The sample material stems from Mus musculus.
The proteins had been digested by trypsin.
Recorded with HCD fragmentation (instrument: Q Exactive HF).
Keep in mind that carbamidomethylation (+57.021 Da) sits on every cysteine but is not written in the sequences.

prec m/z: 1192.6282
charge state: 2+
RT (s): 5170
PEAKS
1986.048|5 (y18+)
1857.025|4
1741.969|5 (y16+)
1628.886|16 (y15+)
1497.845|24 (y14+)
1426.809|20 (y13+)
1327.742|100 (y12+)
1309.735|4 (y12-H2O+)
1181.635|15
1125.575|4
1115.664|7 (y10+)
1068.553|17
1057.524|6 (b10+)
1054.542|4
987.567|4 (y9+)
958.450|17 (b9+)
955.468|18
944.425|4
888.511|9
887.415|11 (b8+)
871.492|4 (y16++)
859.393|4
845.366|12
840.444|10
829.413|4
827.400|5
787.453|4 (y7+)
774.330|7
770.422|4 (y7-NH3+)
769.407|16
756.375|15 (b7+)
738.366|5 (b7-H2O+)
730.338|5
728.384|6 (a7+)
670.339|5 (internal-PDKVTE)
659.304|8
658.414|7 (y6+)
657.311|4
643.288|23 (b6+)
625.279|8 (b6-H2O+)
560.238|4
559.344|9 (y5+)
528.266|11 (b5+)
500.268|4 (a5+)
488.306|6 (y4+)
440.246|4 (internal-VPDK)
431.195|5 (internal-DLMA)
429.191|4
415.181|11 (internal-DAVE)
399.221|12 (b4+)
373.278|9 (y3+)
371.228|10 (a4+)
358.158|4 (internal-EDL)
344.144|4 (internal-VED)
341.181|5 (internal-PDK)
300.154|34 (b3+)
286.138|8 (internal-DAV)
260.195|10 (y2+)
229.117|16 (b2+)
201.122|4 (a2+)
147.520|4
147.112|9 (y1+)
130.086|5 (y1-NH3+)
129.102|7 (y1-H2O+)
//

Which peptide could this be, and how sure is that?
LDAVEDLMAVPDKVTEVADLLK [very high, 99%]

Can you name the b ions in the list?
b2, b3, b4, b5, b6, b7, b8, b9 and b10.